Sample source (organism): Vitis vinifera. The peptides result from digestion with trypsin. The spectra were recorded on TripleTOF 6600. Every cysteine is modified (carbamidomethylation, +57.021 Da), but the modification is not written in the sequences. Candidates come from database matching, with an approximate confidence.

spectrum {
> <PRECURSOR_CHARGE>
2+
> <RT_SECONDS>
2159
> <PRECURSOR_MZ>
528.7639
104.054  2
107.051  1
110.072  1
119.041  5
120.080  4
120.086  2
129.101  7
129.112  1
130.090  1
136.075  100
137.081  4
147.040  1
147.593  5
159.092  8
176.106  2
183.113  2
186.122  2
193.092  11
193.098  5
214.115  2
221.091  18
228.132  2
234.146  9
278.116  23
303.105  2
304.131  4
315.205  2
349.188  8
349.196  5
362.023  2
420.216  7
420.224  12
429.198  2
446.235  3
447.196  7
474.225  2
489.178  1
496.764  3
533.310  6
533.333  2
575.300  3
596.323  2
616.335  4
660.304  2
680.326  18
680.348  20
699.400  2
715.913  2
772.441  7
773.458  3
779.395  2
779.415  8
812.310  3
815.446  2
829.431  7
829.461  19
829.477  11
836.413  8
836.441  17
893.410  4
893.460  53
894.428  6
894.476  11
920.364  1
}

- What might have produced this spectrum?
  YGGVM(ox)LWSK [very high]

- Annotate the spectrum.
  104.054,imm(M)
129.101,y1-H2O
130.090,y1-NH3
136.075,imm(Y)
137.081,imm(Y) iso1
159.092,imm(W)
193.098,a2
214.115,int GGV
221.091,b2
234.146,y2
278.116,b3
304.131,int GVM(ox)
420.224,y3
496.764,precursor-CH4SO++
533.310,y4
680.348,y5
772.441,y7-CH4SO
779.415,y6
829.461,y8-CH4SO
836.441,y7
893.460,y8
894.476,y8 iso1

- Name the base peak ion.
  That's imm(Y) at m/z 136.075, in other words the immonium ion of tyrosine.

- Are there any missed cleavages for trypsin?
  No site was missed.

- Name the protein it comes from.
  Acidic endochitinase (CHIT3, P51614), residues 277 to 285 (not unique: other genes encoding it, 24).